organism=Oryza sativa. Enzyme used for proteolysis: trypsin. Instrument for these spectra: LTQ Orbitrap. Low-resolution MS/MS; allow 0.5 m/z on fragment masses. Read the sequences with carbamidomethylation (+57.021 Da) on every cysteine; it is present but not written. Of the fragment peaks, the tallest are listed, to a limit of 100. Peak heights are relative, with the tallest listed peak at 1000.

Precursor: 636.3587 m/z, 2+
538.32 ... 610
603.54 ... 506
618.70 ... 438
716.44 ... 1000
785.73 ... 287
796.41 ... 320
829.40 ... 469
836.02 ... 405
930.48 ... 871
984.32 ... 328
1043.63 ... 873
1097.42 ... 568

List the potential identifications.
- DLITILEDAIR (99%)

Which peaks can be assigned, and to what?
b5-H2O = 538.32; y5 = 603.54; y6 = 716.44; y7 = 829.40; y8 = 930.48; b9 = 984.32; y9 = 1043.63; b10 = 1097.42

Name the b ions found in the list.
b9 and b10.

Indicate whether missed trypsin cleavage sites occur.
Zero.

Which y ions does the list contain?
y5, y6, y7, y8 and y9.

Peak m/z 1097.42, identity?
That peak, m/z 1097.42, is b10: the first 10 residues (DLITILEDAI), charge 1+.